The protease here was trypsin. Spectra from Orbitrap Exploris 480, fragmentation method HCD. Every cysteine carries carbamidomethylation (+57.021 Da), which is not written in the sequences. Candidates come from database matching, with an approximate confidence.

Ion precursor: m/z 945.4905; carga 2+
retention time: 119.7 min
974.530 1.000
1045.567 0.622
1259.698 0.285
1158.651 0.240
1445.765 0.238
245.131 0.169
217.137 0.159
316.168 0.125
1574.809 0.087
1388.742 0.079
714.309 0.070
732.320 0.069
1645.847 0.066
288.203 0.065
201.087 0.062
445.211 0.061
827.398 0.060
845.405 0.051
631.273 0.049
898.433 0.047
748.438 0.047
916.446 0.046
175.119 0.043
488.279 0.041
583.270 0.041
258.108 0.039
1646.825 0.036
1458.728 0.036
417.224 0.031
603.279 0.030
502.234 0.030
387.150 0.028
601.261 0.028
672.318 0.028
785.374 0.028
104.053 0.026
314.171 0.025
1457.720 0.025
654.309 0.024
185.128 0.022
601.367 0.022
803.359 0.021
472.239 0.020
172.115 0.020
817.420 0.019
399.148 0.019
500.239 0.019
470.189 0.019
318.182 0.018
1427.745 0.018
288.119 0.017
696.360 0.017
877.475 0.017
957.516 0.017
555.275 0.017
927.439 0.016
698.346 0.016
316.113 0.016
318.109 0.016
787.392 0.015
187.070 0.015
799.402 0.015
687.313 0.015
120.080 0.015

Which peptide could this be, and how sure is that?
MLAEGETLAPEFLAEIR
ID confidence: 99%
Other contenders: none

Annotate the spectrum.
104.05 imm M; 120.08 imm F; 175.12 y1; 185.13 internal LA; 187.07 internal EG; 201.09 internal AE; 217.14 a2; 245.13 b2; 258.11 internal AEG; 288.12 internal GET; 288.20 y2; 314.17 internal LAE; 316.11 internal EGE; 316.17 b3; 387.15 internal AEGE; 445.21 b4; 488.28 y4; 502.23 b5; 601.37 y5; 603.28 a6; 631.27 b6; 714.31 b7-18; 732.32 b7; 748.44 y6; 827.40 b8-18; 845.41 b8; 877.48 y7; 898.43 b9-18; 916.45 b9; 974.53 y8; 1045.57 y9; 1158.65 y10; 1259.70 y11; 1388.74 y12; 1427.75 y13-18; 1445.77 y13; 1574.81 y14; 1645.85 y15

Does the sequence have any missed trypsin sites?
None.

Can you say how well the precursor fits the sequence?
Expected m/z 945.4875; deviation +3.2 ppm.

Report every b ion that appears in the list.
b2, b3, b4, b5, b6, b7, b8 and b9.